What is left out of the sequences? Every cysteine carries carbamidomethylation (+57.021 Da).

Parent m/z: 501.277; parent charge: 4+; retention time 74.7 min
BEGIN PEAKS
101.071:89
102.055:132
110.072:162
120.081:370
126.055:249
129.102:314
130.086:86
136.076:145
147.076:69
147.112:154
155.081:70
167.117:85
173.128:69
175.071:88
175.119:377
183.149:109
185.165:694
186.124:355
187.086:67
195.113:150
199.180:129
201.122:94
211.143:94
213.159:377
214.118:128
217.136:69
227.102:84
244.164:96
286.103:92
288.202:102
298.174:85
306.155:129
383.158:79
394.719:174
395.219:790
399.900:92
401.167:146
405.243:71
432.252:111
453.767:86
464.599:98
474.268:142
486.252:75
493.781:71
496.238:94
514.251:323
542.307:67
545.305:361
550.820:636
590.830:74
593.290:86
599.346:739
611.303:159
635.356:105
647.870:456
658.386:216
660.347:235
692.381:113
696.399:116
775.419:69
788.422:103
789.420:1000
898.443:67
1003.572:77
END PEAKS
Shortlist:
#1 SSEPLPPPPPPPHVELRR (near certain)
Modified residues: none | Chemical formula: C91H144N26O25 | Theoretical neutral mass: 2001.0796 Da | Protein: Ras-interacting protein 1 (Rasip1, Q3U0S6) | Residues: 56-73 | Protein's organism: Mus musculus | Observed mass: 2001.079 Da | Stretches of unproven order: E3-P4, H13-R17
Peak annotations:
BEGIN PEAKS
101.071:89 = none
102.055:132 = immonium E
110.072:162 = immonium H
120.081:370 = none
126.055:249 = none
129.102:314 = none
130.086:86 = none
136.076:145 = none
147.076:69 = a_2
147.112:154 = none
155.081:70 = none
167.117:85 = none
173.128:69 = none
175.071:88 = b_2
175.119:377 = y_1
183.149:109 = none
185.165:694 = none
186.124:355 = none
187.086:67 = none
195.113:150 = none
199.180:129 = none
201.122:94 = none
211.143:94 = none
213.159:377 = none
214.118:128 = none
217.136:69 = none
227.102:84 = none
244.164:96 = none
286.103:92 = b_3-H2O
288.202:102 = none
298.174:85 = none
306.155:129 = none
383.158:79 = b_4-H2O
394.719:174 = none
395.219:790 = none
399.900:92 = y_10+++
401.167:146 = b_4
405.243:71 = y_6++
432.252:111 = y_11+++
453.767:86 = y_7++
464.599:98 = y_12+++
474.268:142 = none
486.252:75 = a_5
493.781:71 = y_8-NH3++
496.238:94 = b_5-H2O
514.251:323 = b_5
542.307:67 = y_9-NH3++
545.305:361 = none
550.820:636 = y_9++
590.830:74 = y_10-NH3++
593.290:86 = b_6-H2O
599.346:739 = y_10++
611.303:159 = b_6
635.356:105 = none
647.870:456 = y_11++
658.386:216 = none
660.347:235 = none
692.381:113 = none
696.399:116 = y_12++
775.419:69 = none
788.422:103 = none
789.420:1000 = none
898.443:67 = none
1003.572:77 = y_8
END PEAKS

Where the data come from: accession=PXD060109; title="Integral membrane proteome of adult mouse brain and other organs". Biological source: Mus musculus. Experimental condition: genotype: wild type; material: lung; extract: integral membrane fraction (carbonate-extracted); time: adult. Proteolysis: trypsin.